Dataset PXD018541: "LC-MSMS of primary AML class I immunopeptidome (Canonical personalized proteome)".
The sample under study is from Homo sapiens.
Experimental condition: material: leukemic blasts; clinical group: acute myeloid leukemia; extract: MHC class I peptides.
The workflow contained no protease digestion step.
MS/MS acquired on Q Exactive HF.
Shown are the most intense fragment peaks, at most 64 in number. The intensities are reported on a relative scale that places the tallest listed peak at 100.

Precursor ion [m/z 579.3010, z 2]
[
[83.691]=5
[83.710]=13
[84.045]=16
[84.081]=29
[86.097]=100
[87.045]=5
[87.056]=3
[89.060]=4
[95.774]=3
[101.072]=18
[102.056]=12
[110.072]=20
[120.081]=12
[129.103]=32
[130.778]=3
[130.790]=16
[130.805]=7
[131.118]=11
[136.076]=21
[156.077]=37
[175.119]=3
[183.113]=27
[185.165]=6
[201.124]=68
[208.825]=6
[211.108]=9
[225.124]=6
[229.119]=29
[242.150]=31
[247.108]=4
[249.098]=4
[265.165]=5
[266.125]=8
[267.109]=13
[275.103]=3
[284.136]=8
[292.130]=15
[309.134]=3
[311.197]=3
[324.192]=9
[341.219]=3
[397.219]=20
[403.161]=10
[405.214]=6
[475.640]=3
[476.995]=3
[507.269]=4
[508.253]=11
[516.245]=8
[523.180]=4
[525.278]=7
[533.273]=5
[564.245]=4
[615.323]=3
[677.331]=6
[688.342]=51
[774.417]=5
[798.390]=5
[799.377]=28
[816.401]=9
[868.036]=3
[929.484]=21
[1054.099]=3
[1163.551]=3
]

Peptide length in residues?
Length: 9 residues.

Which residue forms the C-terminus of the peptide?
Residue: histidine (H).

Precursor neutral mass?
Multiplying (m/z − 1.00728) by 2 gives a neutral mass of 1156.587 Da.

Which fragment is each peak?
  84.045 imm E-H2O
  86.097 imm L/I
  101.072 imm Q
  102.056 a1
  110.072 imm H
  136.076 imm Y
  156.077 y1
  201.124 a2
  211.108 b2-H2O
  229.119 b2
  242.150 int LQ
  266.125 y2-H2O
  267.109 y2-NH3
  284.136 y2
  292.130 int QY
  324.192 b3-H2O
  341.219 int VLQ
  397.219 y3
  405.214 int LQY
  507.269 y4-H2O
  508.253 y4-NH3
  525.278 y4
  533.273 int LQYQ
  688.342 y5
  799.377 y6-NH3
  816.401 y6
  929.484 y7

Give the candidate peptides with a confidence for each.
EVLQYQLQH (high, 99%)

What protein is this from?
Macrophage immunometabolism regulator (MACIR, Q96GV9), residues 184 to 192.

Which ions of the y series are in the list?
y1, y2, y3, y4, y5, y6 and y7.

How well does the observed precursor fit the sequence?
Error in ppm: -0.2 (calculated m/z 579.3011).